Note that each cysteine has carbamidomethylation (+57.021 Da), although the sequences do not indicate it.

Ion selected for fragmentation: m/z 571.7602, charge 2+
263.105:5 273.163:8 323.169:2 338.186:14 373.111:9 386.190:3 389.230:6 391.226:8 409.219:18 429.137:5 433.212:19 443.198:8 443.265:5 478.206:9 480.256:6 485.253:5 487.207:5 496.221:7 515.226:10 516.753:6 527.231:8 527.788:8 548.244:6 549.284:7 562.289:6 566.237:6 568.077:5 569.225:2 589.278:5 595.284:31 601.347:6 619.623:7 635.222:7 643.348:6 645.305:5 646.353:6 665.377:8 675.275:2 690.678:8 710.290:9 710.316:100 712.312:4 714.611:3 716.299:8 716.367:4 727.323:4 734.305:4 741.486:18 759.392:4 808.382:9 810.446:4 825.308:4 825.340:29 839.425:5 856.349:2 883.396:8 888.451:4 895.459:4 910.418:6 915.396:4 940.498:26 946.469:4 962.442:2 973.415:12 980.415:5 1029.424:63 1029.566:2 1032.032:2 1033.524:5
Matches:
- LGFDDN[Deamidated]AAYR (confidence 0.99)
Modified residues: deamidation on N6 | Elemental formula: C50H71N13O18 | Calculated mass: 1141.5040 Da | Backbone bonds with an ion: 7 of 9 | Protein: Succinate--CoA ligase [ADP-forming] subunit beta, mitochondrial (CHLRE_17g703700v5, A8IQ05) | Measured neutral mass: 1141.506 Da | Stretches of unproven order: G2-F3, Y9-R10
Peak annotations: 263.105 is internal-FD, 338.186 is y2, 409.219 is y3, 433.212 is b4, 478.206 is y8-NH3^2+, 480.256 is y4, 515.226 is y9^2+, 548.244 is b5, 595.284 is y5, 710.316 is y6, 716.299 is b7-H2O, 734.305 is b7, 825.340 is y7, 1029.424 is y9

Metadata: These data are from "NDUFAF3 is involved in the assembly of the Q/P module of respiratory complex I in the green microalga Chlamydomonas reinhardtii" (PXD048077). Derived from Chlamydomonas reinhardtii. Cleaved with trypsin. Data acquired on Q Exactive.